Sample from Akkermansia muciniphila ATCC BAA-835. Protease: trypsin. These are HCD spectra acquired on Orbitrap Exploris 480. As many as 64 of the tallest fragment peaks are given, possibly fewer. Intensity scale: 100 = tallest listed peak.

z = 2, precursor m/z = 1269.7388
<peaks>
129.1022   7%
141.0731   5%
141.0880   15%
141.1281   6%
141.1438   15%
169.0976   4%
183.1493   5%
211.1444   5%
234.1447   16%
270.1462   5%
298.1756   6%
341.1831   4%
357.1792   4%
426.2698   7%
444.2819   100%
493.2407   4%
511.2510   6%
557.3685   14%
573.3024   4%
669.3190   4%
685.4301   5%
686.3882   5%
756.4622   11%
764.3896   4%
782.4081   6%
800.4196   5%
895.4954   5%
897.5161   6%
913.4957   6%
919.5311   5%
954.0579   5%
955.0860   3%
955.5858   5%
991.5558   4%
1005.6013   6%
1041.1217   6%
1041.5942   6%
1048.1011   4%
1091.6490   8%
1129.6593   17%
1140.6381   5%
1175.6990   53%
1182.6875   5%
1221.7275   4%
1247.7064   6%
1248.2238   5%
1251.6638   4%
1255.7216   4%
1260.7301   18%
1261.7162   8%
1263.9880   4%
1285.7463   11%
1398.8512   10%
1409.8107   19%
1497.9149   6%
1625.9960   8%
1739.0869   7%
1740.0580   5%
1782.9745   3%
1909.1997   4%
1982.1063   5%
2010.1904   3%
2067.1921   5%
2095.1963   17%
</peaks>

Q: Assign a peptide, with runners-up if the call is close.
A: STPATATGLLQVLRPLYAQLPLSK (confidence 99%)

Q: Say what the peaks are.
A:
| m/z | ion |
|---|---|
| 234.1447 | y2+ |
| 444.2819 | y4+ |
| 557.3685 | y5+ |
| 685.4301 | y6+ |
| 756.4622 | y7+ |
| 919.5311 | y8+ |
| 1129.6593 | y10+ |
| 1285.7463 | y11+ |
| 1398.8512 | y12+ |
| 1497.9149 | y13+ |
| 1625.9960 | y14+ |
| 1739.0869 | y15+ |
| 1909.1997 | y17+ |
| 955.0860 | y17++ |
| 2010.1904 | y18+ |
| 1005.6013 | y18++ |
| 1041.1217 | y19++ |
| 1091.6490 | y20++ |
| 1175.6990 | y22++ |
| 357.1792 | b4+ |
| 800.4196 | b9+ |
| 913.4957 | b10+ |
| 1140.6381 | b12+ |
| 1409.8107 | b14+ |
| 1982.1063 | b19+ |
| 991.5558 | b19++ |
| 2095.1963 | b20+ |
| 1048.1011 | b20++ |
| 129.1022 | y1-H2O+ |
| 426.2698 | y4-H2O+ |
| 511.2510 | b6-H2O+ |
| 669.3190 | b8-H2O+ |
| 782.4081 | b9-H2O+ |
| 895.4954 | b10-H2O+ |
| 2067.1921 | a20+ |
| 1260.7301 | prec-H2O++ |
| 169.0976 | internal PA |
| 183.1493 | internal PL-CO |
| 211.1444 | internal PL |
| 270.1462 | internal TPA |
| 298.1756 | internal PLS |
| 341.1831 | internal PATA |
| 573.3024 | internal PLYAQ |
| 686.3882 | internal PLYAQL |
| 955.5858 | y17++ 13C |

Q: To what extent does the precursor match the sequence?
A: Since the calculated m/z is 1269.7363, the error works out to +1.9 ppm.

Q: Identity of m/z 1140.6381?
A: You are looking at b12+ at m/z 1140.6381, which corresponds to the first 12 residues (STPATATGLLQV), charge 1+.

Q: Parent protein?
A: UvrABC system protein A (Amuc_1452, B2UL01), residues 586 to 609.